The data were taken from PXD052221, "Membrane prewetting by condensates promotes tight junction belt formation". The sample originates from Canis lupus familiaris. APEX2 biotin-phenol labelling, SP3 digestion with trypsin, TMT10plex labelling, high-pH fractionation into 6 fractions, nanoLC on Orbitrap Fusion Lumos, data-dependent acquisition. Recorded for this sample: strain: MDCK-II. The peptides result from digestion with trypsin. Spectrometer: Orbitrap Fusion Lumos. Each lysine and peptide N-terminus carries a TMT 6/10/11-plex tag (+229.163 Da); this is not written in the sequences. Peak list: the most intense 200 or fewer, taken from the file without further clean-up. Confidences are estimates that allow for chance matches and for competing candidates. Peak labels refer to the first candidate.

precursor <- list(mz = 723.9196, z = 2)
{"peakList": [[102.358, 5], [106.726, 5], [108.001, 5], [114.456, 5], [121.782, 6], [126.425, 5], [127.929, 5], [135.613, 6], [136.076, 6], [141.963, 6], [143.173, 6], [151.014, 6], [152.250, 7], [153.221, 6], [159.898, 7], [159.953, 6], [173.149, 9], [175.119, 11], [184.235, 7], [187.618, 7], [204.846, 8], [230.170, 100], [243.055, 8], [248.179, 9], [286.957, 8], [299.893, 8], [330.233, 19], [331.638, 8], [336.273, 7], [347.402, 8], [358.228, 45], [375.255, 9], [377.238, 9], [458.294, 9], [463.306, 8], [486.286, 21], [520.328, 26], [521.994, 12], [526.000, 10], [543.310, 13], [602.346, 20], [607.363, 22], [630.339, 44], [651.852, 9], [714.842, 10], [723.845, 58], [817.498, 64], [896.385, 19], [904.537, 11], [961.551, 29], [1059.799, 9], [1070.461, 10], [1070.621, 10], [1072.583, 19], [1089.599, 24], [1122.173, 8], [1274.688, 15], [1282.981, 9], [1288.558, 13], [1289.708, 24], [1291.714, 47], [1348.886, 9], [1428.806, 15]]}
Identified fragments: 463.306 = y2, 520.328 = y3, 607.363 = y4, 817.498 = y6, 904.537 = y7, 961.551 = y8, 1089.599 = y9, 358.228 = b1, 486.286 = b2, 543.310 = b3, 630.339 = b4, 1072.583 = y9-NH3, 330.233 = a1, 458.294 = a2, 602.346 = a4, 230.170 = whole tag
Leading candidate: QQGSPLSGSK
Probability: 0.99
Chemical formula: C56[13C]8H109N15[15N]2O20
Cleavages seen: 7 of 9
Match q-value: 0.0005
Protein: GIT ArfGAP 2 (GIT2, A0A8C0P3T1)
Position in protein: 357-366
Protein's organism: Canis lupus
Precursor neutral mass: 1445.825 Da